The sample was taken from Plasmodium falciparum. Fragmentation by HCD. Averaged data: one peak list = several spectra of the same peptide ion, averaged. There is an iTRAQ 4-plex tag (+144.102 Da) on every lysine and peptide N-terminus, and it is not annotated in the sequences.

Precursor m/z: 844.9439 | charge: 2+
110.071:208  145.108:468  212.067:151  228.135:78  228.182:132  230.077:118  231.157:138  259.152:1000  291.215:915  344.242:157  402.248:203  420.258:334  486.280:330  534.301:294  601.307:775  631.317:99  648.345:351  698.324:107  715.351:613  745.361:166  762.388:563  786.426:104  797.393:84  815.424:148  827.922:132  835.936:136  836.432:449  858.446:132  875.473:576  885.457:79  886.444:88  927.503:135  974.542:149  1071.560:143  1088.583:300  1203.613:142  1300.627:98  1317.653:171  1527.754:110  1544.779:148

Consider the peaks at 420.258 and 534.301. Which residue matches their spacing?
The gap is 114.043, which matches asparagine (N), residue mass 114.043.

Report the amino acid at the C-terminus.
That is lysine (K).

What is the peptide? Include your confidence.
{"NINDNVLNNNEK": "99%"}

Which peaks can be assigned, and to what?
145.108 (intact tag), 228.135 (int. IN), 230.077 (int. ND), 231.157 (a1), 259.152 (b1), 291.215 (y1), 344.242 (a2), 402.248 (y2-18), 420.258 (y2), 486.280 (b3), 534.301 (y3), 601.307 (b4), 631.317 (y4-17), 648.345 (y4), 698.324 (b5-17), 715.351 (b5), 745.361 (y5-17), 762.388 (y5), 797.393 (b6-17), 835.936 (precursor-18^2), 836.432 (precursor-17^2), 858.446 (y6-17), 875.473 (y6), 927.503 (b7), 974.542 (y7), 1071.560 (y8-17), 1088.583 (y8), 1203.613 (y9), 1300.627 (y10-17), 1317.653 (y10)

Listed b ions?
b1, b3, b4, b5 and b7.

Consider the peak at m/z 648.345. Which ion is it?
Assignment for m/z 648.345: y4, i.e. the last 4 residues (NNEK), charge 1+.

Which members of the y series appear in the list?
y1, y2, y3, y4, y5, y6, y7, y8, y9 and y10.